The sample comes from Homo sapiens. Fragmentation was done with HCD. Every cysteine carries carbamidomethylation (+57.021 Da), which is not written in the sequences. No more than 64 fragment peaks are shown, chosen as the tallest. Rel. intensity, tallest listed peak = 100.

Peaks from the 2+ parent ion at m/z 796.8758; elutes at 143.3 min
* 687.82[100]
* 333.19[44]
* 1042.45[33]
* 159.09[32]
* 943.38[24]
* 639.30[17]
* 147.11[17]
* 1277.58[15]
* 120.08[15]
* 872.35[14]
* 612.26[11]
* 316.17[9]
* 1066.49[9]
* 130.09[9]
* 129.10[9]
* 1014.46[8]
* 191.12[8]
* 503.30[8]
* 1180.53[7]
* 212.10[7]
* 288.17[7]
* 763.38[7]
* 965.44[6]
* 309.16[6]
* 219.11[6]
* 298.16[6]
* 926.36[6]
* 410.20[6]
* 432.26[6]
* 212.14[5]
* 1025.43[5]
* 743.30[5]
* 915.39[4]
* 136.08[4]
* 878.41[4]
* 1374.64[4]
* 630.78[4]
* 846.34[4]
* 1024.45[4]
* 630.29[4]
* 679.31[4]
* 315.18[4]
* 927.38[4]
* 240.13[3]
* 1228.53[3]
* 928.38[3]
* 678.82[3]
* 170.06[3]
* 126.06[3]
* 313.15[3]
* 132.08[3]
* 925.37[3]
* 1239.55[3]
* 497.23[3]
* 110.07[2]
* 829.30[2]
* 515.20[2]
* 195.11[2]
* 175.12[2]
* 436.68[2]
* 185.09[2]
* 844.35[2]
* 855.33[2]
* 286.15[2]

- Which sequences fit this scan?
  FAPPNTSDMEAVWK
Chance of being right: 0.99
Alternatives: n/a

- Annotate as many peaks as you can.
  120.08 imm. F | 129.10 y1-H2O+ | 130.09 y1-NH3+ | 147.11 y1+ | 159.09 imm. W | 191.12 a2+ | 195.11 int. PP | 212.10 int. PN | 219.11 b2+ | 286.15 int. VW | 288.17 a3+ | 298.16 b3-H2O+ | 309.16 int. PPN | 313.15 int. PNT | 315.18 y2-H2O+ | 316.17 b3+ | 333.19 y2+ | 410.20 int. PPNT | 432.26 y3+ | 503.30 y4+ | 612.26 int. PPNTSD | 630.29 y11-H2O++ | 630.78 y11-NH3++ | 639.30 y11++ | 678.82 y12-H2O++ | 679.31 y12-NH3++ | 687.82 y12++ | 763.38 y6+ | 878.41 y7+ | 965.44 y8+ | 1066.49 y9+ | 1180.53 y10+ | 1277.58 y11+ | 1374.64 y12+

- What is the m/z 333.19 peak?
  The annotation at m/z 333.19 is y2+, which stands for the last 2 residues (WK), charge 1+.

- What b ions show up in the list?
  b2 and b3.

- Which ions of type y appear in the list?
  y1, y2, y3, y4, y6, y7, y8, y9, y10, y11 and y12.

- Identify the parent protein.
  Vesicle-associated membrane protein-associated protein A (VAPA, Q9P0L0), residues 101 to 114.